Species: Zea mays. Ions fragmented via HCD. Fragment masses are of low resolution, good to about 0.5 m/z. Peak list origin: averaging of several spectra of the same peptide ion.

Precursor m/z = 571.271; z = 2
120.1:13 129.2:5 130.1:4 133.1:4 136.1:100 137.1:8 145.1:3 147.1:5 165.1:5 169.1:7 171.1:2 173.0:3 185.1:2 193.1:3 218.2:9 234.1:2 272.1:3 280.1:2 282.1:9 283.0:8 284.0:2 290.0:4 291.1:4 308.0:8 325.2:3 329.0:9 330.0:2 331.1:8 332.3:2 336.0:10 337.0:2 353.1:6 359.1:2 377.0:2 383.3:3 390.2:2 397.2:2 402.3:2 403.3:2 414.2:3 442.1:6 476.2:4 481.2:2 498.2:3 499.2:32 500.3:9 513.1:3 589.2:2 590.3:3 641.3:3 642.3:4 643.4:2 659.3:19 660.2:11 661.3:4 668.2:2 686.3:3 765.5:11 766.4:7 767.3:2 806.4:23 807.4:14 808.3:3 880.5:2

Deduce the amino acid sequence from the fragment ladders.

The 2+ precursor at m/z 571.271 corresponds to a neutral mass of 1140.527 Da.

Start at 19.018 (water plus a proton) and follow the y series from the C-terminus:
y1 147.1: +128.1 = K/Q
y2 218.2: +71.1 = A
y3 331.1: +112.9 = L/I
y4 402.3: +71.2 = A
y5 499.2: +96.9 = P
y(n) 659.3: +160.1 = a gap that may be C + G (this step gives no order)
y(n) 806.4: +147.1 = F
Subtracting the last y ion from MH+: 335.1 = an unread stretch

b series, reading in from the N-terminus, initial value a proton (1.007):
b2 173.0: +172.0 = a gap that may be A + T, or D + G (this step gives no order)
b3 336.0: +163.0 = Y

Partial sequence: (172.0 Da)YF(160.1 Da)PALA(K/Q). Leu and Ile weigh the same, so both are written L.

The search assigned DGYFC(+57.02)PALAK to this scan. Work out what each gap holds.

172.0 = DG (calculated 172.048)
160.1 = C(+57.02) (calculated 160.031)
Calculated mass 1140.527 Da; observed 1140.527 Da.

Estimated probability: 0.99
Fragment matches: Imm-F at 120.1, Imm-Y at 136.1, a2 at 145.1, y1 at 147.1, b2 at 173.0, y2 at 218.2, a3 at 308.0, y3 at 331.1, b3 at 336.0, y4 at 402.3, y5-18 at 481.2, y5 at 499.2, y5+i at 500.3, y6-17 at 642.3, y6-17+i at 643.4, y6 at 659.3, y6+i at 660.2, y7 at 806.4, y7+i at 807.4